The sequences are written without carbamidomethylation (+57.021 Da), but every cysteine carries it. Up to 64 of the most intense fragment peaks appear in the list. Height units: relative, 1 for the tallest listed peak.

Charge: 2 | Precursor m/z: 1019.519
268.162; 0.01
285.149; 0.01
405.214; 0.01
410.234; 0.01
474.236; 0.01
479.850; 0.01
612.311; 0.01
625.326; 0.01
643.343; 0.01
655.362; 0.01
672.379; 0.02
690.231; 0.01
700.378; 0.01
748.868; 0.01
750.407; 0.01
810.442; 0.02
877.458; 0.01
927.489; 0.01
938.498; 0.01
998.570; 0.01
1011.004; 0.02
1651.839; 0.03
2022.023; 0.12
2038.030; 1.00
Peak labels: {"p": 2038.03, "y6": 672.38, "p-NH3²⁺": 1011.00, "y6-NH3": 655.36, "y13²⁺": 748.87, "b7": 643.34, "b7-H2O": 625.33, "y16²⁺": 877.46}
Proposed peptides:
#1 ANVTGVTLSEEQHAIANQR	0.60
Precursor neutral mass: 2037.023 Da

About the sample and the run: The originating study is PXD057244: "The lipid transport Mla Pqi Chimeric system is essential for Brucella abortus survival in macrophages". Biological source: Brucella abortus. The digesting enzyme was trypsin. The mass spectrometer used for acquisition was timsTOF Pro.